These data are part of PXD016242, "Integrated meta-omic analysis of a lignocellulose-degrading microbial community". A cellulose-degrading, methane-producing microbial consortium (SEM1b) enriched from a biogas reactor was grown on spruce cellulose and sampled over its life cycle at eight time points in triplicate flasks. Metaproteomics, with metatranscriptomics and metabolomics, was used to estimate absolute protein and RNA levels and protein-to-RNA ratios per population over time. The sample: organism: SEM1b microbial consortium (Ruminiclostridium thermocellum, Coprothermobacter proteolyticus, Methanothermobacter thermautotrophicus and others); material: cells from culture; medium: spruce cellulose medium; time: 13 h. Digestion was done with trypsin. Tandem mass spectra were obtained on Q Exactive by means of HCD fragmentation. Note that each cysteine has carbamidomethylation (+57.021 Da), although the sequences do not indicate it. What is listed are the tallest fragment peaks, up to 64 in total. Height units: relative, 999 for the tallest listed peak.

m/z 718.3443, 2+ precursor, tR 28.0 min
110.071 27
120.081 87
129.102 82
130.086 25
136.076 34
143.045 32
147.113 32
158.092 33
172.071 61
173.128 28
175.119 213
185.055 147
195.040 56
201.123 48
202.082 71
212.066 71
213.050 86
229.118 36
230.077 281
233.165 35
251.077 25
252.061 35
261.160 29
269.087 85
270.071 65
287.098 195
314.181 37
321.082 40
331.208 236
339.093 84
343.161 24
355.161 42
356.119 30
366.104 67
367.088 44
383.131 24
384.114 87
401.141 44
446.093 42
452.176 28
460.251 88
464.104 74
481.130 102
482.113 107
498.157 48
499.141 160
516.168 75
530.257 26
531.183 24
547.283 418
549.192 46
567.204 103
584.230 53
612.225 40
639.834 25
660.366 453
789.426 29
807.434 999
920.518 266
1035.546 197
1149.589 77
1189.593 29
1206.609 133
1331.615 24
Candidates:
  DNGNDIFLSEGVR, almost certain
Formula: C60H94N18O23
Explained intensity: 77%
Bonds covered: 10 of 12
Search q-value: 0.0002
Organism: Acetivibrio thermocellus
Order taken from the database: D1-N2, G11-V12
Assignments:
110.071 27 ?
120.081 87 immonium F
129.102 82 ?
130.086 25 ?
136.076 34 ?
143.045 32 ?
147.113 32 ?
158.092 33 y1-NH3
172.071 61 int(NG)
173.128 28 int(LS-CO)
175.119 213 y1
185.055 147 ?
195.040 56 ?
201.123 48 int(LS)
202.082 71 a2
212.066 71 b2-H2O
213.050 86 b2-NH3
229.118 36 int(DI)
230.077 281 b2
233.165 35 int(IF-CO)
251.077 25 ?
252.061 35 ?
261.160 29 int(IF)
269.087 85 b3-H2O
270.071 65 b3-NH3
287.098 195 b3
314.181 37 y3-NH3
321.082 40 ?
331.208 236 y3
339.093 84 ?
343.161 24 int(NDI)
355.161 42 ?
356.119 30 ?
366.104 67 ?
367.088 44 ?
383.131 24 b4-H2O
384.114 87 b4-NH3
401.141 44 b4
446.093 42 ?
452.176 28 ?
460.251 88 y4
464.104 74 ?
481.130 102 ?
482.113 107 ?
498.157 48 b5-H2O
499.141 160 b5-NH3
516.168 75 b5
530.257 26 y5-NH3
531.183 24 ?
547.283 418 y5
549.192 46 ?
567.204 103 ?
584.230 53 ?
612.225 40 b6-NH3
639.834 25 ?
660.366 453 y6
789.426 29 y7-H2O
807.434 999 y7
920.518 266 y8
1035.546 197 y9
1149.589 77 y10
1189.593 29 y11-NH3
1206.609 133 y11
1331.615 24 ?